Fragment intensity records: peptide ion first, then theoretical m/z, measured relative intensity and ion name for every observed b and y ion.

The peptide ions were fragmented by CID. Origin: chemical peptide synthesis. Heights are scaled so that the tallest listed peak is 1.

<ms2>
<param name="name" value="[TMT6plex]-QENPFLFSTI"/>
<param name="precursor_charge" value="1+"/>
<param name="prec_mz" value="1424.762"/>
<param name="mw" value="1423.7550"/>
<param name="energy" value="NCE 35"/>
<mz>487.271 601.314 698.367 824.455 845.435 938.498 958.520 1105.588 1192.620 1293.668</mz>
<intensity>0.120 0.350 0.090 0.040 0.460 0.010 0.900 1.000 0.380 0.220</intensity>
<annotation>"b2" "b3" "b4" "y7" "b5" "y8" "b6" "b7" "b8" "b9"</annotation>
</ms2>

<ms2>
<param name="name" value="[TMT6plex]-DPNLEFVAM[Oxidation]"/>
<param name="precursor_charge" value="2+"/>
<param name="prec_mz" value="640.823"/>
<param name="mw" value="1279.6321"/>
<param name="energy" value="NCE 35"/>
<mz>237.090 336.159 345.197 442.250 483.227 556.293 612.270 669.377 725.354 798.419 936.450 945.488 1044.556 1115.593</mz>
<intensity>0.340 0.140 0.020 0.020 0.160 0.030 0.150 0.050 0.020 0.210 0.020 0.340 1.000 0.560</intensity>
<annotation>"y2" "y3" "b1" "b2" "y4" "b3" "y5" "b4" "y6" "b5" "y8" "b6" "b7" "b8"</annotation>
</ms2>

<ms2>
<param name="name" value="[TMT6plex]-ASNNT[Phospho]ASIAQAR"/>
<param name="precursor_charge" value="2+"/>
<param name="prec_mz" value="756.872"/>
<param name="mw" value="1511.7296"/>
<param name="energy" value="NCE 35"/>
<mz>246.156 301.207 358.706 374.215 388.239 445.252 449.213 502.282 506.235 558.336 563.256 606.772 616.325 645.368 716.405 797.339 868.376 897.419 955.408 1011.462 1125.505 1139.530 1212.537 1267.588 1338.625</mz>
<intensity>0.010 0.040 0.010 0.030 0.010 0.090 0.020 0.040 0.020 0.080 0.020 0.060 0.070 0.120 1.000 0.030 0.020 0.050 0.030 0.020 0.020 0.020 0.030 0.010 0.070</intensity>
<annotation>"y2" "b1" "y7^2+" "y3" "b2" "y4" "y8^2+" "b3" "y9^2+" "y5" "y10^2+" "y11^2+" "b4" "y6" "y7" "b5" "b6" "y8" "b7" "y9" "y10" "b9" "y11" "b10" "b11"</annotation>
</ms2>